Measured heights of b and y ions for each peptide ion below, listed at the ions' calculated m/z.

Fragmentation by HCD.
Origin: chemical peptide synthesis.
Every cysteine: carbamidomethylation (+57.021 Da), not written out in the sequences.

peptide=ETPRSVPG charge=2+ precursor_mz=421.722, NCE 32
```text
173.092 1.00 [y2]
231.098 0.03 [b2]
484.251 0.03 [b4]
571.283 0.14 [b5]
612.346 0.50 [y6]
670.352 0.22 [b6]
```

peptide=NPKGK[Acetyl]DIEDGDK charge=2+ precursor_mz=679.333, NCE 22
```text
147.113 0.05 [y1]
212.103 0.01 [b2]
319.161 0.12 [y3]
340.198 0.08 [b3]
434.188 0.04 [y4]
567.325 0.03 [b5]
573.786 1.00 [y10^2+]
606.281 0.01 [b11^2+]
622.312 0.19 [y11^2+]
676.315 0.06 [y6]
682.352 0.07 [b6]
791.342 0.03 [y7]
795.436 0.01 [b7]
924.479 0.03 [b8]
961.447 0.01 [y8]
1018.469 0.20 [y9]
1039.505 0.09 [b9]
1146.564 0.03 [y10]
1211.554 0.04 [b11]
```

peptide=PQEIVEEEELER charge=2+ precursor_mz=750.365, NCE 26
```text
175.119 0.09 [y1]
226.119 0.83 [b2]
304.162 0.07 [y2]
355.161 0.84 [b3]
417.246 0.09 [y3]
468.245 0.63 [b4]
546.288 0.09 [y4]
567.314 0.26 [b5]
675.331 0.18 [y5]
696.356 0.10 [b6]
701.838 0.09 [y11^2+]
804.373 0.31 [y6]
825.399 0.06 [b7]
933.416 0.77 [y7]
954.441 0.03 [b8]
1032.484 1.00 [y8]
1083.484 0.03 [b9]
1145.568 0.49 [y9]
1196.568 0.02 [b10]
1274.611 0.87 [y10]
1325.611 0.02 [b11]
1402.670 0.07 [y11]
```

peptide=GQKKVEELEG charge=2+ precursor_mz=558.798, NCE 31
```text
186.087 0.62 [b2]
205.082 0.45 [y2]
314.182 0.06 [b3]
318.166 0.19 [y3]
335.698 0.04 [b6^2+]
400.219 0.23 [b7^2+]
447.209 0.08 [y4]
456.761 0.81 [b8^2+]
466.258 0.08 [y8^2+]
521.282 1.00 [b9^2+]
530.288 0.09 [y9^2+]
670.388 0.32 [b6]
799.431 0.51 [b7]
803.415 0.21 [y7]
912.515 0.72 [b8]
931.509 0.32 [y8]
```

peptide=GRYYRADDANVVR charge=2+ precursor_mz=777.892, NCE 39
```text
175.119 0.96 [y1]
214.130 0.17 [b2]
274.187 0.11 [y2]
373.256 0.07 [y3]
377.193 0.06 [b3]
441.714 0.22 [b7^2+]
487.299 0.05 [y4]
499.228 0.34 [b8^2+]
534.747 0.03 [b9^2+]
540.257 0.05 [b4]
558.336 1.00 [y5]
589.799 0.04 [y10^2+]
591.768 0.25 [b10^2+]
641.302 0.11 [b11^2+]
671.331 0.06 [y11^2+]
673.363 0.57 [y6]
690.836 0.10 [b12^2+]
696.358 0.05 [b5]
749.381 0.02 [y12^2+]
767.395 0.07 [b6]
788.390 0.14 [y7]
859.427 0.26 [y8]
882.422 0.18 [b7]
997.449 0.08 [b8]
1068.486 0.03 [b9]
1182.529 0.03 [b10]
1281.597 0.05 [b11]
1380.666 0.03 [b12]
```

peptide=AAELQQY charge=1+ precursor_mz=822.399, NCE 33
```text
143.081 0.44 [b2]
182.081 0.16 [y1]
272.124 1.00 [b3]
310.140 0.13 [y2]
385.208 0.34 [b4]
438.198 0.04 [y3]
513.267 0.13 [b5]
641.325 0.05 [b6]
```

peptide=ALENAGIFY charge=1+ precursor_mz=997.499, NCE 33
```text
182.081 0.09 [y1]
185.128 0.91 [b2]
314.171 0.34 [b3]
329.150 0.84 [y2]
428.214 0.61 [b4]
442.234 0.20 [y3]
499.255 0.96 [y4]
556.273 1.00 [b6]
669.357 0.21 [b7]
816.425 0.05 [b8]
```

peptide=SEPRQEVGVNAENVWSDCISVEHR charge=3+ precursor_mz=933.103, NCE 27
```text
175.119 0.28 [y1]
312.178 0.22 [y2]
441.220 0.22 [y3]
450.721 0.17 [y7^2+]
540.289 0.11 [y4]
548.773 0.17 [b10^2+]
584.291 0.33 [b11^2+]
598.294 0.11 [b5]
627.321 0.61 [y5]
644.791 0.33 [y10^2+]
648.813 0.28 [b12^2+]
705.834 0.22 [b13^2+]
727.337 0.11 [b6]
740.405 0.22 [y6]
755.368 0.72 [b14^2+]
826.405 0.28 [b7]
848.408 0.17 [b15^2+]
883.427 0.33 [b8]
900.436 0.22 [y7]
982.495 0.44 [b9]
1015.463 0.39 [y8]
1096.538 0.17 [b10]
1102.495 1.00 [y9]
1164.537 0.22 [y20^2+]
1167.575 0.17 [b11]
1288.574 0.94 [y10]
1296.618 0.28 [b12]
1387.642 0.28 [y11]
1410.661 0.11 [b13]
1501.685 0.17 [y12]
1509.729 0.33 [b14]
```

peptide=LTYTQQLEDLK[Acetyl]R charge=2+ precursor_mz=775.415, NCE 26
```text
175.119 0.26 [y1]
215.139 0.31 [b2]
345.224 0.21 [y2]
378.202 0.07 [b3]
408.235 0.02 [y6^2+]
458.309 0.25 [y3]
472.264 0.02 [y7^2+]
479.250 0.21 [b4]
536.293 0.13 [y8^2+]
573.336 0.50 [y4]
586.817 0.18 [y9^2+]
607.309 0.13 [b5]
668.349 0.50 [y10^2+]
702.378 0.97 [y5]
718.873 0.12 [y11^2+]
735.367 0.18 [b6]
815.462 1.00 [y6]
848.451 0.11 [b7]
943.521 0.98 [y7]
977.494 0.04 [b8]
1071.579 0.64 [y8]
1092.521 0.04 [b9]
1172.627 0.74 [y9]
1205.605 0.02 [b10]
1335.690 0.34 [y10]
1375.710 0.02 [b11]
1436.738 0.05 [y11]
```

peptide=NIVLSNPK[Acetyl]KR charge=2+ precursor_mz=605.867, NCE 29
```text
175.119 0.07 [y1]
228.134 0.83 [b2]
303.214 0.02 [y2]
327.203 0.60 [b3]
342.711 0.01 [y5^2+]
386.227 0.06 [y6^2+]
440.287 0.08 [b4]
442.769 0.20 [y7^2+]
492.303 0.77 [y8^2+]
527.319 0.03 [b5]
548.846 0.09 [y9^2+]
570.372 0.29 [y4]
684.415 0.18 [y5]
771.447 0.77 [y6]
884.531 1.00 [y7]
983.600 1.00 [y8]
```

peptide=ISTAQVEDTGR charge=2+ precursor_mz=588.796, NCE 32
```text
175.119 0.05 [y1]
201.123 0.22 [b2]
232.140 0.06 [y2]
302.171 0.06 [b3]
333.188 0.43 [y3]
373.208 0.04 [b4]
402.696 0.07 [y7^2+]
438.215 0.03 [y8^2+]
448.215 0.26 [y4]
488.738 0.03 [y9^2+]
501.267 0.04 [b5]
532.254 0.01 [y10^2+]
577.258 0.79 [y5]
600.335 0.02 [b6]
676.326 1.00 [y6]
804.385 0.68 [y7]
875.422 0.55 [y8]
976.469 0.46 [y9]
1063.501 0.46 [y10]
```

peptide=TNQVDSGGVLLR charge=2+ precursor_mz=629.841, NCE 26
```text
175.119 0.08 [y1]
216.098 0.24 [b2]
288.203 0.07 [y2]
344.156 0.41 [b3]
401.287 0.15 [y3]
443.225 0.20 [b4]
500.355 0.03 [y4]
522.296 0.16 [y10^2+]
557.377 0.08 [y5]
558.252 0.05 [b5]
579.317 0.04 [y11^2+]
614.398 0.19 [y6]
645.284 0.02 [b6]
701.430 0.27 [y7]
816.457 1.00 [y8]
858.395 0.02 [b9]
915.526 0.52 [y9]
1043.584 0.25 [y10]
```